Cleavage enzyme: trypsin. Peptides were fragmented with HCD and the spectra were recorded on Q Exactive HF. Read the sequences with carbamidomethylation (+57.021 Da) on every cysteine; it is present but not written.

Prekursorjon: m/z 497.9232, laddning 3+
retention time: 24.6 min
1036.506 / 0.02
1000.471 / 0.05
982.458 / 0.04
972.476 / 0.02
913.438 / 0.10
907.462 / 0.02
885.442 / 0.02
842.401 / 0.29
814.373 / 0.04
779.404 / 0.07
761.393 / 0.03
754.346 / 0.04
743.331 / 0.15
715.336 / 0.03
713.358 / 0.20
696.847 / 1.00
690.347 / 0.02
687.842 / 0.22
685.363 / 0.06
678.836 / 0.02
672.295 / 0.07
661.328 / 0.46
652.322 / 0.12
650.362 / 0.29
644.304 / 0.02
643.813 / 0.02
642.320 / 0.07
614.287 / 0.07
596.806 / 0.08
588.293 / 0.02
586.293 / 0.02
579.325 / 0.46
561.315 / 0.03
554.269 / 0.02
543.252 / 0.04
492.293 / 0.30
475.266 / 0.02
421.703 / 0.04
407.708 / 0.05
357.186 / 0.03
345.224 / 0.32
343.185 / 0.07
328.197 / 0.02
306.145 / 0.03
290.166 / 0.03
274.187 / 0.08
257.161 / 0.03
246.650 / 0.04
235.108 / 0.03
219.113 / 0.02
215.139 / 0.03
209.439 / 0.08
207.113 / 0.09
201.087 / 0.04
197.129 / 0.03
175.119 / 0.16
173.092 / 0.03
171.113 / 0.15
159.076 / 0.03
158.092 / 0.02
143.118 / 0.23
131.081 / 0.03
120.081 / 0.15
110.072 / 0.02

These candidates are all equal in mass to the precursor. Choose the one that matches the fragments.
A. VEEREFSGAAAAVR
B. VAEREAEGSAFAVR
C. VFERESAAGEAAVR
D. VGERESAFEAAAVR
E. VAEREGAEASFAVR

E
The counts of b and y ions that match are 4 for A, 15 for B, 5 for C, 4 for D and 22 for E.

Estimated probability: 0.99
Marked peaks:
| m/z | ion |
|---|---|
| 120.08 | F immonium |
| 131.08 | AS-CO internal |
| 143.12 | a2 |
| 158.09 | y1-NH3 |
| 159.08 | AS internal |
| 171.11 | b2 |
| 173.09 | AE-CO internal |
| 175.12 | y1 |
| 201.09 | AE internal |
| 207.11 | SF-CO internal |
| 219.11 | FA internal |
| 235.11 | SF internal |
| 246.65 | y4++ |
| 257.16 | y2-NH3 |
| 274.19 | y2 |
| 290.17 | y5++ |
| 306.15 | ASF internal |
| 328.20 | y3-NH3 |
| 345.22 | y3 |
| 357.19 | b7++ |
| 421.70 | b8++ |
| 475.27 | y4-NH3 |
| 492.29 | y4 |
| 561.32 | y5-H2O |
| 579.33 | y5 |
| 588.29 | y11-NH3++ |
| 596.81 | y11++ |
| 642.32 | b6 |
| 650.36 | y6 |
| 652.32 | y12-H2O++ |
| 661.33 | y12++ |
| 685.36 | a7 |
| 687.84 | y13-H2O++ |
| 696.85 | y13++ |
| 713.36 | b7 |
| 761.39 | y7-H2O |
| 779.40 | y7 |
| 842.40 | b8 |
| 885.44 | a9 |
| 907.46 | y9 |
| 913.44 | b9 |
| 972.48 | a10 |
| 982.46 | b10-H2O |
| 1000.47 | b10 |
| 1036.51 | y10 |